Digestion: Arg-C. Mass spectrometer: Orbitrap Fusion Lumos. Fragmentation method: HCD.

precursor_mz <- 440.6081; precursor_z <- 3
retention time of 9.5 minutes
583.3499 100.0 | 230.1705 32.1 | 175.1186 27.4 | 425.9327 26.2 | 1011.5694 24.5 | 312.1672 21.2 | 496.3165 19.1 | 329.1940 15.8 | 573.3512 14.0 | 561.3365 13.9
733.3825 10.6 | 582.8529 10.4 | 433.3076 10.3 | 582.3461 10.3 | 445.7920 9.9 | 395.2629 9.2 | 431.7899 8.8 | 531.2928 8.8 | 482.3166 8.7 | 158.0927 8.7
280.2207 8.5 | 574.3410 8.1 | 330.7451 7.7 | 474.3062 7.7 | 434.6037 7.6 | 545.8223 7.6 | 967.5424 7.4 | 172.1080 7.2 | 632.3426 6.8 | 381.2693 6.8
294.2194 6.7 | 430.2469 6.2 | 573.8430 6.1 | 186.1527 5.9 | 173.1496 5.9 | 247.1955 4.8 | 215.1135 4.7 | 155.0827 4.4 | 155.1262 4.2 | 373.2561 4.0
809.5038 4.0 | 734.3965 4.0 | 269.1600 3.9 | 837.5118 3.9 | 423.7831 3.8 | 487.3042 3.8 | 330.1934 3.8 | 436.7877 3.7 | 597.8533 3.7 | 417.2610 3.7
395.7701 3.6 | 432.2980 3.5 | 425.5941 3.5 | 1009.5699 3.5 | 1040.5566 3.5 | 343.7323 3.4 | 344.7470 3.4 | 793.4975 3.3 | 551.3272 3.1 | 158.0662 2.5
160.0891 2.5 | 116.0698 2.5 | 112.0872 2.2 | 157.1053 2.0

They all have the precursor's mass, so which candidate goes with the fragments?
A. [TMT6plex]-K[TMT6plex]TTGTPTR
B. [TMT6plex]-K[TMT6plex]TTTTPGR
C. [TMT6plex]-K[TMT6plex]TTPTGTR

Candidate B, [TMT6plex]-K[TMT6plex]TTTTPGR. Matching b and y ions: 10 for A, 12 for B and 8 for C.

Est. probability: 0.99
Fragment assignments: whole tag = 230.1705, y_1 = 175.1186, y_3-NH3 = 312.1672, b_5²⁺ = 496.3165, y_3 = 329.1940, b_7²⁺ = 573.3512, y_7 = 733.3825, b_4²⁺ = 445.7920, b_3²⁺ = 395.2629, y_5 = 531.2928, y_1-NH3 = 158.0927, parent-H2O³⁺ = 434.6037, y_6 = 632.3426, b_1²⁺ = 294.2194, y_4 = 430.2469, y_2-NH3 = 215.1135, b_5-H2O²⁺ = 487.3042, b_4-H2O²⁺ = 436.7877, b_2²⁺ = 344.7470, immonium R-NH3 = 112.0872